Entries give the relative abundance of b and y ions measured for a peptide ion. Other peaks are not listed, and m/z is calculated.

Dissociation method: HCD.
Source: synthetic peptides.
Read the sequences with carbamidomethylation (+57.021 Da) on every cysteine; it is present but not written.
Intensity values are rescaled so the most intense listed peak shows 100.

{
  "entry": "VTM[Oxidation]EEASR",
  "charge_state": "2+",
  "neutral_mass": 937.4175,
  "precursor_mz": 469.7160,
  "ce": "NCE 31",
  "mzs": [175.119, 201.123, 262.151, 333.188, 348.159, 369.658, 420.182, 462.231, 591.273, 606.244, 738.309, 839.356],
  "intensities": [24, 31, 12, 34, 19, 21, 72, 51, 100, 1, 65, 32],
  "ann": ["y1", "b2", "y2", "y3", "b3", "y6++", "y7++", "y4", "y5", "b5", "y6", "y7"]
}

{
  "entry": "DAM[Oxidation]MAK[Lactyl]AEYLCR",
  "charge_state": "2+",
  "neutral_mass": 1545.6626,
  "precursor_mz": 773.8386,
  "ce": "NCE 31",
  "mzs": [175.119, 187.071, 334.107, 465.147, 536.184, 736.300, 807.338, 1213.570],
  "intensities": [100, 10, 55, 5, 15, 7, 3, 8],
  "ann": ["y1", "b2", "b3", "b4", "b5", "b6", "b7", "y9"]
}

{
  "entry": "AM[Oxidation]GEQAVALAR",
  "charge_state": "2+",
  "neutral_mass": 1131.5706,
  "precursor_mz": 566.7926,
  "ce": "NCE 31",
  "mzs": [175.119, 219.080, 246.156, 276.101, 359.240, 405.144, 430.277, 457.756, 529.346, 531.274, 533.202, 600.383, 604.240, 703.308, 728.441, 774.345, 857.484, 914.505, 1061.541],
  "intensities": [45, 28, 14, 18, 11, 6, 28, 2, 25, 8, 8, 31, 1, 6, 41, 1, 10, 100, 1],
  "ann": ["y1", "b2", "y2", "b3", "y3", "b4", "y4", "y9++", "y5", "y10++", "b5", "y6", "b6", "b7", "y7", "b8", "y8", "y9", "y10"]
}

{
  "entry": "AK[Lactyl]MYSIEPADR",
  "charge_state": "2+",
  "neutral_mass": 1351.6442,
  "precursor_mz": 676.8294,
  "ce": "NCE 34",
  "mzs": [175.119, 272.160, 290.146, 361.183, 403.201, 458.236, 566.264, 587.278, 700.362, 787.394, 950.458, 1081.498],
  "intensities": [42, 100, 2, 4, 24, 58, 2, 21, 20, 52, 78, 95],
  "ann": ["y1", "b2", "y2", "y3", "b3", "y4", "b4", "y5", "y6", "y7", "y8", "y9"]
}

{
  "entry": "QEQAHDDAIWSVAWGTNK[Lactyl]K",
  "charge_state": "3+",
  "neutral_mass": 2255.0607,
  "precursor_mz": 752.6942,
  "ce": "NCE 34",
  "mzs": [147.113, 258.108, 347.229, 448.181, 461.272, 562.320, 619.341, 805.420, 876.457, 895.354, 975.526, 1062.558, 1194.517],
  "intensities": [74, 14, 28, 22, 26, 26, 80, 100, 91, 50, 15, 48, 12],
  "ann": ["y1", "b2", "y2", "b8++", "y3", "y4", "y5", "y6", "y7", "b8", "y8", "y9", "b10"]
}

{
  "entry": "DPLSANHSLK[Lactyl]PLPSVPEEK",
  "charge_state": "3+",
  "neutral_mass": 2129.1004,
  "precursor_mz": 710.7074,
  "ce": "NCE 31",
  "mzs": [147.113, 213.087, 276.155, 326.171, 368.175, 393.206, 411.691, 413.203, 449.748, 468.233, 484.240, 498.274, 502.251, 568.291, 598.283, 598.332, 601.319, 616.817, 673.359, 688.351, 721.886, 735.342, 766.920, 785.404, 822.374, 823.941, 859.460, 863.462, 898.488, 902.976, 935.458, 959.518, 995.541, 1135.574, 1195.657, 1308.741, 1345.711, 1395.773],
  "intensities": [5, 20, 11, 19, 1, 27, 2, 7, 1, 3, 8, 2, 82, 20, 1, 2, 8, 10, 2, 6, 1, 10, 2, 100, 5, 1, 2, 1, 7, 4, 18, 5, 39, 32, 5, 1, 2, 2],
  "ann": ["y1", "b2", "y2", "b3", "b7++", "y7++", "b8++", "b4", "y8++", "b9++", "b5", "y9++", "y4", "b10++", "b6", "y10++", "y5", "b11++", "b12++", "y6", "b13++", "b7", "y13++", "y7", "b8", "y14++", "y15++", "b16++", "y8", "y16++", "b9", "y17++", "y9", "b10", "y10", "y11", "b12", "y12"]
}

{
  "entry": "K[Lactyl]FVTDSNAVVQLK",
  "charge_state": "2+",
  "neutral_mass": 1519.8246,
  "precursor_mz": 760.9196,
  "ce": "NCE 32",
  "mzs": [147.113, 260.197, 329.218, 348.192, 388.255, 447.260, 468.227, 487.324, 548.308, 567.295, 586.392, 657.429, 663.335, 771.472, 858.504, 864.410, 935.447, 973.531, 1034.515, 1074.579, 1173.647, 1320.716],
  "intensities": [29, 18, 1, 100, 16, 64, 11, 64, 12, 5, 11, 3, 5, 13, 23, 6, 6, 24, 3, 74, 71, 23],
  "ann": ["y1", "y2", "y6++", "b2", "y3", "b3", "b8++", "y4", "b4", "b10++", "y5", "y6", "b5", "y7", "y8", "b7", "b8", "y9", "b9", "y10", "y11", "y12"]
}

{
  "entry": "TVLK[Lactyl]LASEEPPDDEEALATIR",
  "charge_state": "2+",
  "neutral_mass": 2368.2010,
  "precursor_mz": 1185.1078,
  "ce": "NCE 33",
  "mzs": [175.119, 201.123, 288.203, 314.207, 389.251, 460.288, 514.324, 573.372, 627.408, 644.409, 663.830, 773.452, 902.494, 1017.521, 1132.548, 1229.601, 1326.654, 1455.696, 1584.739, 1671.771, 1725.807, 1742.808, 1855.892],
  "intensities": [16, 18, 7, 40, 5, 10, 17, 4, 5, 16, 9, 9, 23, 25, 7, 13, 100, 18, 7, 15, 3, 8, 7],
  "ann": ["y1", "b2", "y2", "b3", "y3", "y4", "b4", "y5", "b5", "y6", "y12++", "y7", "y8", "y9", "y10", "y11", "y12", "y13", "y14", "y15", "b15", "y16", "y17"]
}

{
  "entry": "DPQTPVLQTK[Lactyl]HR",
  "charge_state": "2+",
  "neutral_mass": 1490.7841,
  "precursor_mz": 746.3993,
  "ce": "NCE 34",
  "mzs": [175.119, 213.087, 312.178, 341.146, 427.746, 442.193, 512.294, 525.806, 576.330, 613.342, 640.359, 688.886, 741.400, 854.484, 953.553, 1050.605, 1151.653, 1279.712],
  "intensities": [6, 7, 4, 11, 1, 13, 2, 12, 5, 7, 1, 5, 9, 17, 6, 100, 21, 5],
  "ann": ["y1", "b2", "y2", "b3", "y6++", "b4", "y3", "y8++", "y9++", "y4", "y10++", "y11++", "y5", "y6", "y7", "y8", "y9", "y10"]
}

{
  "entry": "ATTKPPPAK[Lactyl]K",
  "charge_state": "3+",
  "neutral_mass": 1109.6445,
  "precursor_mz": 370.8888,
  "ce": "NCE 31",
  "mzs": [147.113, 173.092, 250.147, 274.140, 298.674, 306.689, 347.229, 355.216, 402.235, 418.266, 419.263, 469.787, 499.287, 515.319, 520.311, 596.340, 612.372, 709.424, 837.519],
  "intensities": [23, 25, 5, 1, 5, 10, 20, 76, 6, 19, 11, 13, 23, 55, 8, 1, 28, 100, 2],
  "ann": ["y1", "b2", "b5++", "b3", "b6++", "y5++", "y2", "y6++", "b4", "y3", "y7++", "y8++", "b5", "y4", "y9++", "b6", "y5", "y6", "y7"]
}

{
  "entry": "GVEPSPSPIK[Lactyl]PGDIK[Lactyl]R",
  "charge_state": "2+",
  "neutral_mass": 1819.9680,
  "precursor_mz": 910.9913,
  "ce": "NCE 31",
  "mzs": [157.097, 175.119, 286.140, 375.235, 383.193, 470.225, 488.319, 581.311, 584.340, 603.346, 627.856, 654.309, 660.367, 676.383, 719.899, 757.420, 768.425, 823.935, 832.946, 864.446, 882.481, 957.536, 1064.562, 1070.620, 1161.615, 1167.673, 1218.636, 1254.705, 1333.663, 1351.758, 1438.790, 1535.843],
  "intensities": [39, 14, 10, 3, 5, 6, 11, 2, 36, 2, 9, 9, 6, 36, 6, 100, 34, 1, 1, 4, 1, 20, 6, 2, 3, 43, 2, 6, 1, 27, 5, 10],
  "ann": ["b2", "y1", "b3", "y2", "b4", "b5", "y3", "b11++", "y9++", "y4", "y10++", "b7", "y5", "y11++", "y12++", "y6", "y13++", "b15++", "y14++", "b9", "y15++", "y7", "b10", "y8", "b11", "y9", "b12", "y10", "b13", "y11", "y12", "y13"]
}

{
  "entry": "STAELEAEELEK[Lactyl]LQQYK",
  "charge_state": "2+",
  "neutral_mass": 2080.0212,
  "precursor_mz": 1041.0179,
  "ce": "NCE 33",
  "mzs": [147.113, 189.087, 260.124, 310.176, 389.167, 438.235, 502.251, 566.293, 631.293, 679.377, 831.373, 879.493, 960.416, 1008.536, 1121.620, 1202.542, 1250.663, 1379.705, 1450.742, 1579.785, 1692.869],
  "intensities": [41, 34, 31, 55, 97, 54, 26, 71, 10, 100, 8, 85, 10, 72, 70, 8, 55, 56, 74, 70, 20],
  "ann": ["y1", "b2", "b3", "y2", "b4", "y3", "b5", "y4", "b6", "y5", "b8", "y6", "b9", "y7", "y8", "b11", "y9", "y10", "y11", "y12", "y13"]
}

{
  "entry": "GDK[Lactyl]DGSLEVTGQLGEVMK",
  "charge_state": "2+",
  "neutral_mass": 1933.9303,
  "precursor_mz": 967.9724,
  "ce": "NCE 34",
  "mzs": [147.113, 278.153, 373.172, 377.222, 488.199, 563.286, 676.370, 861.450, 962.498, 1061.566, 1190.609, 1303.693, 1447.746],
  "intensities": [35, 38, 89, 25, 18, 54, 53, 55, 100, 55, 48, 28, 29],
  "ann": ["y1", "y2", "b3", "y3", "b4", "y5", "y6", "y8", "y9", "y10", "y11", "y12", "y14"]
}